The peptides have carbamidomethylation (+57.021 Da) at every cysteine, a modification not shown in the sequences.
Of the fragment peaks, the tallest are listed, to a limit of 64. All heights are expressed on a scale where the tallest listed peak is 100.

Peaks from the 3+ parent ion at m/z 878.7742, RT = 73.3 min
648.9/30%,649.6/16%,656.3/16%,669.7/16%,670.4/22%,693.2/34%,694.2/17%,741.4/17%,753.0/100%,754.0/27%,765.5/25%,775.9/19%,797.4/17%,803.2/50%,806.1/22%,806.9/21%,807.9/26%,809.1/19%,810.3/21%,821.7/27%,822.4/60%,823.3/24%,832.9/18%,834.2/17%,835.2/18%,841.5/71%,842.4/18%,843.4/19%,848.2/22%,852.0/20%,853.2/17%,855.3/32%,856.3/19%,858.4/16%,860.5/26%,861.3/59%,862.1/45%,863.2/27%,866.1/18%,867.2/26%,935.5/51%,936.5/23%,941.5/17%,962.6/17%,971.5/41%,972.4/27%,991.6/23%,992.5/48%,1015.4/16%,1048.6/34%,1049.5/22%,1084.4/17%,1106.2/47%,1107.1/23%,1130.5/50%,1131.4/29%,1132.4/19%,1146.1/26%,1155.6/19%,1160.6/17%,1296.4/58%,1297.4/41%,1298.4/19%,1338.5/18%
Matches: {"LGGPVDILHLDAHPDIYDAFEGNR": "99%"}
PTMs: none | Elemental formula: C118H176N32O37 | Bond coverage: 11 of 23 | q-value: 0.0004 | Order not shown by the fragments: L1-G3, H9-L10, A12-H13, P14-D15, I16-D18, A19-R24
Interpreted peaks:
- 693.2: y6
- 1084.4: y9
- 1296.4: y11
- 648.9: y11^2
- 753.0: y13^2
- 810.3: y14^2
- 935.5: y16^2
- 992.5: y17^2
- 1048.6: y18^2
- 1106.2: y19^2
- 1155.6: y20^2
- 803.2: y21^3
- 765.5: b8
- 1015.4: b10
- 1130.5: b11
- 1338.5: b13
- 669.7: b13^2
- 775.9: b15^2
- 971.5: b18^2 or y8
- 694.2: y6 iso1
- 1131.4: b11 iso1
- 1297.4: y11 iso1

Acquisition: Proteolysis: trypsin. Fragmentation used: CID. Fragment tolerance: 0.5 m/z.